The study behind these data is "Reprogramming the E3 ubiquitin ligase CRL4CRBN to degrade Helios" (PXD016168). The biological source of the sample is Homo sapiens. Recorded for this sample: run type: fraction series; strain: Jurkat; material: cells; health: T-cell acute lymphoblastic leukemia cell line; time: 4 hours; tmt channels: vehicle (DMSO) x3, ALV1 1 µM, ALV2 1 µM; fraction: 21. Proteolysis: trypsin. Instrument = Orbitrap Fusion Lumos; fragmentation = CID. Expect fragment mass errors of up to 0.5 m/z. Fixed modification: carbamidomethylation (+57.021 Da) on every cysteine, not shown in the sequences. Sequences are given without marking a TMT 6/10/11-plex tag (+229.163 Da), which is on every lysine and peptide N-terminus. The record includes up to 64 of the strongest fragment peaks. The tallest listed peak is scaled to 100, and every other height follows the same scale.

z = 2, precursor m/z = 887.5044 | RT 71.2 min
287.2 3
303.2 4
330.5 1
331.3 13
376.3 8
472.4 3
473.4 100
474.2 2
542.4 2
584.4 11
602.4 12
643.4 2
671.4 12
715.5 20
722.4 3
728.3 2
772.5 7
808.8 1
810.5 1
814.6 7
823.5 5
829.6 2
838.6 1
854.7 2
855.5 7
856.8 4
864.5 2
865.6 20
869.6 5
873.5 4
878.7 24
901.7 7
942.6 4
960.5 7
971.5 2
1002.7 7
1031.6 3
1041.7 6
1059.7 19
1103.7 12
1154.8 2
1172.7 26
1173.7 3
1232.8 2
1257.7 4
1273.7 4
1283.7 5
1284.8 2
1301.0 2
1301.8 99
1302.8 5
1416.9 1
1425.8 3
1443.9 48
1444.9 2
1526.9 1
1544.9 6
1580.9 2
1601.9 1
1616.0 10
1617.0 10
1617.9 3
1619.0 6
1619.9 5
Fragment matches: 376.3 (y1+), 473.4 (y2+), 602.4 (y3+), 715.5 (y4+), 814.6 (y5+), 901.7 (y6+), 1002.7 (y7+), 1103.7 (y8+), 1232.8 (y9+), 1443.9 (y11+), 722.4 (y11++), 331.3 (b1+), 542.4 (b3+), 671.4 (b4+), 772.5 (b5+), 873.5 (b6+), 960.5 (b7+), 1059.7 (b8+), 1172.7 (b9+), 1301.8 (b10+), 584.4 (y3-H2O+), 1425.8 (y11-H2O+), 855.5 (b6-H2O+), 942.6 (b7-H2O+), 1041.7 (b8-H2O+), 1154.8 (b9-H2O+), 1283.7 (b10-H2O+), 303.2 (a1+), 1031.6 (a8+), 1273.7 (a10+), 878.7 (prec-H2O++), 474.2 (y2+ iso1), 1173.7 (b9+ iso1), 1302.8 (b10+ iso1), 1444.9 (y11+ iso1)
Leading candidate: TPNETTSVLEPK 99%
PTMs: only the fixed ones; Chemical formula: C72[13C]8H134N16[15N]2O26; Mass error: +0.9 ppm; Share of listed intensity explained: 82%; Protein match: Arginine/serine-rich protein PNISR (PNISR, Q8TF01); Position in protein: 485-496; Taxon: Homo sapiens; Measured neutral mass: 1772.994 Da; Stretches of unproven order: P2-N3